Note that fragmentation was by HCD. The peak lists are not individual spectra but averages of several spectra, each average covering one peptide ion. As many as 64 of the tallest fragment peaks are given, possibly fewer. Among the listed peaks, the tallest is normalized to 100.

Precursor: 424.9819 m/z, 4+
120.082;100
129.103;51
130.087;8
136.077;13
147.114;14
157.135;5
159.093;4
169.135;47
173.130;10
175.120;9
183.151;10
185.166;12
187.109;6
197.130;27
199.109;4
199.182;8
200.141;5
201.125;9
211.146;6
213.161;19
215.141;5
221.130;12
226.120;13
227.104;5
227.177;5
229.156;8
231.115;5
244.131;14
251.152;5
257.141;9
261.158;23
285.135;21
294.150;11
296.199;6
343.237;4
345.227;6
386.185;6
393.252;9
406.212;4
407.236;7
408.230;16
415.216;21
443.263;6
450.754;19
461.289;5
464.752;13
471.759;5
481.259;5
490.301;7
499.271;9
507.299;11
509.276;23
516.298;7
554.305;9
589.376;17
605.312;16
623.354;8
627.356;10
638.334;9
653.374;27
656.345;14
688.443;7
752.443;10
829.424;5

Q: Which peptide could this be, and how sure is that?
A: HFTLKSDVLFTFNK (confident)

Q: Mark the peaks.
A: 120.082 (F immonium); 129.103 (y1-H2O); 130.087 (y1-NH3); 147.114 (y1); 244.131 (y2-NH3); 257.141 (a2); 261.158 (y2); 285.135 (b2); 343.237 (internal TLK); 386.185 (b3); 406.212 (b7-H2O^2); 408.230 (y3); 415.216 (b7^2); 464.752 (b8^2); 481.259 (b4-H2O); 490.301 (internal FTLK); 499.271 (b4); 509.276 (y4); 638.334 (y5-H2O); 656.345 (y5); 829.424 (b7)

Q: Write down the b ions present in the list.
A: b2, b3, b4, b7 and b8.

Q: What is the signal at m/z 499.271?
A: m/z: 499.271 | Ion: b4 | Description: the first 4 residues (HFTL), charge 1+

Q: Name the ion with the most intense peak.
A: That's F immonium at m/z 120.082, in other words the immonium ion of phenylalanine.